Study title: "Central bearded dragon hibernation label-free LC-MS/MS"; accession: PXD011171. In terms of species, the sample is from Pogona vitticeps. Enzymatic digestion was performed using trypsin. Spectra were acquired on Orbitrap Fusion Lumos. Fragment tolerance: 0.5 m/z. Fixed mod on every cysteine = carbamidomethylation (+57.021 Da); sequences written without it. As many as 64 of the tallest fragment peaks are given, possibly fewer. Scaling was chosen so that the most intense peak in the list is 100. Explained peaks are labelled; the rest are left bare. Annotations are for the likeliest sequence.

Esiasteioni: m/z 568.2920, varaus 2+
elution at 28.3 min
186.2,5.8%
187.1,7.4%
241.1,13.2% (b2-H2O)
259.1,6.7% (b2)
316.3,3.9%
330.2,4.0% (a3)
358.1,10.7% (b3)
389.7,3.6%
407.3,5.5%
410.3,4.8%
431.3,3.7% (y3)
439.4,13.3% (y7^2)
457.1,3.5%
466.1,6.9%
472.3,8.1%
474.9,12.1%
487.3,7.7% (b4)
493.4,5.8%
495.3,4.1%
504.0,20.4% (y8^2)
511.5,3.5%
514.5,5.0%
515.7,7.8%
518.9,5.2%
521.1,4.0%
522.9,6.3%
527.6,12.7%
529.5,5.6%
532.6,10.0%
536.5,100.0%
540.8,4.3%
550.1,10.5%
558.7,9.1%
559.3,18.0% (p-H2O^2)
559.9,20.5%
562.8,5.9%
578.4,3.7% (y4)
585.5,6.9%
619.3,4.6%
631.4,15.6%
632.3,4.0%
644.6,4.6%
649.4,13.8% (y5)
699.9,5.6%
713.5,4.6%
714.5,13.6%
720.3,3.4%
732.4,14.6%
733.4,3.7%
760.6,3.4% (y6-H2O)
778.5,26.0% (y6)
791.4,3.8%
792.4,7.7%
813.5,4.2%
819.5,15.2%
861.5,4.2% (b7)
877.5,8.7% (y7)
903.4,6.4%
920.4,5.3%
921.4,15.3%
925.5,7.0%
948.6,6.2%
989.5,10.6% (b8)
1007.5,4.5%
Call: [Acetyl]-SEVEAM[Oxidation]RKK, 0.99
PTMs: acetylation on the N-terminus and oxidation on M6 | Monoisotopic mass: 1134.5703 Da | Mass error: -0.8 ppm | Intensity explained: 28% | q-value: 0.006 | Protein: Cytochrome c oxidase subunit (COX6B1, A0A6J0V3Y5) | Protein positions: 2-10 | Observed mass: 1134.569 Da | Order not fixed by the main ion series: none